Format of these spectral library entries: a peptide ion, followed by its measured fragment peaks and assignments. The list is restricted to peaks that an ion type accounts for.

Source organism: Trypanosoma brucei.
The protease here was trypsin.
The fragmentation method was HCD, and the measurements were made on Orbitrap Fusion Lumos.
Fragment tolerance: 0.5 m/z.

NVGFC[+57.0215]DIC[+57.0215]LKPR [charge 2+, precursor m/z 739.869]
175.1(3053) "y1"
186.2(10000) "a2"
214.2(4646) "b2"
271.2(3047) "b3"
272.2(4628) "y2"
400.3(2466) "y3"
531.4(2351) "y8^2+"
633.4(2091) "y10^2+"
665.4(2023) "a6"
673.5(3451) "y5"
786.5(3219) "y6"
901.6(3315) "y7"
1061.6(5181) "y8"
1062.6(2264) "y8 isotope"
1208.7(1740) "y9"
1265.7(9019) "y10"
1266.7(4946) "y10 isotope"
Certainty: almost certain, 99%

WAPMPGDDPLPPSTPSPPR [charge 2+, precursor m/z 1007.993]
175.2(1370) "y1"
258.1(3187) "b2"
272.2(880) "y2"
355.2(1708) "b3"
369.2(967) "y3"
468.4(1542) "y9^2+"
553.3(1823) "y5"
741.5(958) "y7"
765.6(7252) "y15^2+"
831.1(938) "y16^2+"
838.5(2177) "y8"
935.6(8809) "y9"
936.6(4875) "y9 isotope"
999.4(3044) "p-18^2+"
1145.7(10000) "y11"
1146.7(5649) "y11 isotope"
1260.7(2143) "y12"
1261.7(1130) "y12 isotope"
1529.9(6522) "y15"
1530.8(4628) "y15 isotope"
Certainty: almost certain, 99%

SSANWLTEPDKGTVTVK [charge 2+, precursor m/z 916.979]
159.1(4354) "Imm-W"
175.1(6260) "b2"
228.1(3643) "b3-18 or y2-18"
246.2(6481) "b3 or y2"
343.2(4646) "b4-17"
347.2(4568) "y3"
360.2(3519) "b4"
529.2(2943) "b5-17"
546.3(3451) "b5"
659.4(3101) "b6"
732.6(6903) "y7"
889.7(2912) "b8"
944.7(10000) "y9"
1174.7(6909) "y11"
1175.7(3614) "y11 isotope"
1287.8(3883) "y12"
1288.8(3021) "y12 isotope"
Certainty: almost certain, 99%